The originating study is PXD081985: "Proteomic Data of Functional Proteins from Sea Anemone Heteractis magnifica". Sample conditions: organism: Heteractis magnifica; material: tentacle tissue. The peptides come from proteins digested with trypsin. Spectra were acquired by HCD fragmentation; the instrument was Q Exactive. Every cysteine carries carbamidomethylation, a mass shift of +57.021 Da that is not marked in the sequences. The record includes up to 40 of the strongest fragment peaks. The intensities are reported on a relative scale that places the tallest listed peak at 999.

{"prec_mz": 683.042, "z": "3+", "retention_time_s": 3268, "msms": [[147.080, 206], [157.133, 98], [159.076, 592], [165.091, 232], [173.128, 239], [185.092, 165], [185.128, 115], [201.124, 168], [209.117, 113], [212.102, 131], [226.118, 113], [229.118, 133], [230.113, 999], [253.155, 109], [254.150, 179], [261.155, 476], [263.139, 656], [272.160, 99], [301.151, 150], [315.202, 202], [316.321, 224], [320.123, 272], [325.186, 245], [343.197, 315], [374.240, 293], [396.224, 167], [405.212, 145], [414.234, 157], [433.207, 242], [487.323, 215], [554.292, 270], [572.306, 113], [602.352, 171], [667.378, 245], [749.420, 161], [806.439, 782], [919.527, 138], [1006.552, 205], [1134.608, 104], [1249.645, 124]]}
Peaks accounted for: y2 +NK 261.155; y3 +L 374.240; y4 +I 487.323; y5 +D 602.352; y6 +F 749.420; y7 +G 806.439; y8 +L 919.527; y9 +S 1006.552; y11 +GA 1134.608; y12 +D 1249.645; b2 +SA 159.076; b3 +A 230.113; b4 +L 343.197; b5 +A 414.234; b7 +GT 572.306; b3-H2O 212.102; b4-H2O 325.186; b5-H2O 396.224; b7-H2O 554.292; b8-H2O 667.378; a4 315.202; internal AL-CO 157.133; internal SL-CO 173.128; internal AL 185.128; internal SL 201.124; internal ID 229.118; internal GTI-H2O 254.150; internal GTI 272.160; internal GFD 320.123; internal SLGF 405.212; internal LGFD 433.207
Assignment: SAALAGTIIDGASLGFDILNK
Conf.: secure, 99%
Modifications: none | Molecular formula: C91H151N23O30 | Calculated mass: 2046.0997 Da | Explained intensity: 80% | Backbone bonds with an ion: 15 of 20 | Order not shown by the fragments: S1-A2, G6-T7, G11-A12, N20-K21